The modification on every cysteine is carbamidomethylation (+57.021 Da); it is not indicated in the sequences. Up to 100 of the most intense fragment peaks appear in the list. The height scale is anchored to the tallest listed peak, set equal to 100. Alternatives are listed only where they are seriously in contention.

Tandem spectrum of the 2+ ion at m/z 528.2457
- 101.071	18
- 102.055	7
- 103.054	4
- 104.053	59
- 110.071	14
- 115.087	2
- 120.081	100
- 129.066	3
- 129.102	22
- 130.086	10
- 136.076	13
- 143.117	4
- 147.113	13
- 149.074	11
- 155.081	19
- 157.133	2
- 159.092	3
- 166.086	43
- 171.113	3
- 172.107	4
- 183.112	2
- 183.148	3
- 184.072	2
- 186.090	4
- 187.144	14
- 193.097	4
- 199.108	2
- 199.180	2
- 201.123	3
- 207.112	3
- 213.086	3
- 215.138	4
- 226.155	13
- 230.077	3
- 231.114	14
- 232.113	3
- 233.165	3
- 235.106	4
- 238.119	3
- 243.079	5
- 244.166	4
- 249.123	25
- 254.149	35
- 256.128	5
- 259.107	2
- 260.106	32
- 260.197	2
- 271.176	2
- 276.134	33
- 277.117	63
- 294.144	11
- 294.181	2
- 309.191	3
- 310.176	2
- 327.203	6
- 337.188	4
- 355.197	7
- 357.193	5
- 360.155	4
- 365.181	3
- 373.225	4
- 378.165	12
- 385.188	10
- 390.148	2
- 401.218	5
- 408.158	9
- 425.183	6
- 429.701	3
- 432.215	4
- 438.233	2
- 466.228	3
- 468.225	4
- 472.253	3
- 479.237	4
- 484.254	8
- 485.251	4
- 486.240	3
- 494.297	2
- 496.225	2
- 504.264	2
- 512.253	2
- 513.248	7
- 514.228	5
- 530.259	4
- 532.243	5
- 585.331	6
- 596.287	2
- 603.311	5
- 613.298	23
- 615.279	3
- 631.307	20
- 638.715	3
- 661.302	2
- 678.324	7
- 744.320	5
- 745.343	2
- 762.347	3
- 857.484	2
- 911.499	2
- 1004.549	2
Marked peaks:
| m/z | ion |
|---|---|
| 166.09 | y1 |
| 294.14 | y2 |
| 425.18 | y3 |
| 678.32 | y6 |
| 277.12 | b2 |
| 378.17 | b3 |
| 532.24 | b5 |
| 631.31 | b6 |
| 762.35 | b7 |
| 276.13 | y2-H2O |
| 408.16 | y3-NH3 |
| 661.30 | y6-NH3 |
| 259.11 | b2-H2O |
| 360.16 | b3-H2O |
| 514.23 | b5-H2O |
| 613.30 | b6-H2O |
| 249.12 | a2 |
| 603.31 | a6 |
| 155.08 | int(PG) |
| 171.11 | int(TP-CO) |
| 199.11 | int(TP) |
| 231.11 | int(VM) |
| 232.11 | int(MQ-CO) |
| 238.12 | int(TPG-H2O) |
| 254.15 | int(PGV) |
| 256.13 | int(TPG) |
| 260.11 | int(MQ) |
| 355.20 | int(TPGV) |
| 385.19 | int(PGVM) |
| 513.25 | int(PGVMQ) |
| 101.07 | imm(Q) |
| 102.06 | imm(E) |
| 104.05 | imm(M) |
| 120.08 | imm(F) |
Best hit: FETPGVMQF, 99%
Elemental formula: C49H70N10O14S | Explained intensity: 66% | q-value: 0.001 | Protein: 2-oxoglutarate dehydrogenase-like, mitochondrial (OGDHL, Q9ULD0) | Protein's organism: Homo sapiens | Cleavage: one end was not made by the enzyme | Residues the ladder does not order: F1-E2, P4-G5

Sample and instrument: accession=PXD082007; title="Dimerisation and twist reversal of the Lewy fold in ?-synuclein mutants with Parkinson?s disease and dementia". The specimen is from Homo sapiens. The sample: material: brain; extract: sarkosyl-insoluble fraction; method: label-free LC-MS/MS, Q Exactive Plus. The proteins underwent trypsin digestion. Fragmentation by HCD.